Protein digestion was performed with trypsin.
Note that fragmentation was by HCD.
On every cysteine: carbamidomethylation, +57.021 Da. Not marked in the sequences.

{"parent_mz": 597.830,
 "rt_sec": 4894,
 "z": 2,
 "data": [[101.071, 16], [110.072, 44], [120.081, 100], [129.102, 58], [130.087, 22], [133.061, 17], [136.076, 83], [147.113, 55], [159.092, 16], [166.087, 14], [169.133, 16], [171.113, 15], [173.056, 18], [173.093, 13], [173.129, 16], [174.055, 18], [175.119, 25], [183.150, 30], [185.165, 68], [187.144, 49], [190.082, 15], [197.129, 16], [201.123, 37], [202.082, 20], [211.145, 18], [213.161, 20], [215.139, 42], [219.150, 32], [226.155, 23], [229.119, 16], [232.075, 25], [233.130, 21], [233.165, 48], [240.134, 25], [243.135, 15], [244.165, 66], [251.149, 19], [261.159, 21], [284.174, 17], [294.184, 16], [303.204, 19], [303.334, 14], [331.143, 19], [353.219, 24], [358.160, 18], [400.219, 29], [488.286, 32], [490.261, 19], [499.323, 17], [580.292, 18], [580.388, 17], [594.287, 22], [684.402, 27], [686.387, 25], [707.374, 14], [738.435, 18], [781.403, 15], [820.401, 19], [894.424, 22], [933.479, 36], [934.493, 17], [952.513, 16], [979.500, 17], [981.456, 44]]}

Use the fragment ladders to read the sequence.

From precursor m/z 597.830 and charge 2+, the neutral mass comes to 1193.645 Da.

y series, C-terminal end first, starting from the mass of water plus a proton (19.018):
y1 147.113: +128.095 = K
y2 244.165: +97.052 = P
y4 488.286: +244.121 = a gap that fits F + P, or L/I + M (order open)
y6 738.435: +250.149 = a gap that fits H + L/I (order open)
y8 952.513: +214.078 = a gap that fits D + V (order open)
What is left from the last y ion to MH+: 242.14 = a gap that fits E + L/I, or K + N (order open)

b fragments, read from the N-terminus, starting with one proton (1.007):
b2 243.135: +242.128 = a gap that fits E + L/I, or K + N (order open)
b3 358.160: +115.025 = D
b5 594.287: +236.127 = a gap that fits H + V (order open)
b6 707.374: +113.087 = L/I

Given the precursor mass, the b ion at 358.160 and the y ion at 738.435 break bonds that are 99.07 apart: V
Given the precursor mass, the b ion at 594.287 and the y ion at 738.435 break bonds that are 137.06 apart: H

These steps get as far as {242.128}DVHL{244.121}PK, leaving the gaps open. Mass does not tell L from I, so L stands for either.

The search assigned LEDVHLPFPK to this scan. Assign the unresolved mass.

LE weighs 242.127, for the gap of 242.128.
PF weighs 244.121, for the gap of 244.121.
Peptide mass: 1193.644 Da (calculated).

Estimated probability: 99%
Peak labels: [(110.07, "imm H"), (120.08, "imm F"), (129.10, "y1-H2O"), (130.09, "y1-NH3"), (147.11, "y1"), (215.14, "a2"), (226.16, "y2-H2O"), (243.14, "b2"), (244.17, "y2"), (358.16, "b3"), (488.29, "y4"), (594.29, "b5"), (707.37, "b6"), (738.44, "y6"), (933.48, "b8-H2O"), (952.51, "y8")]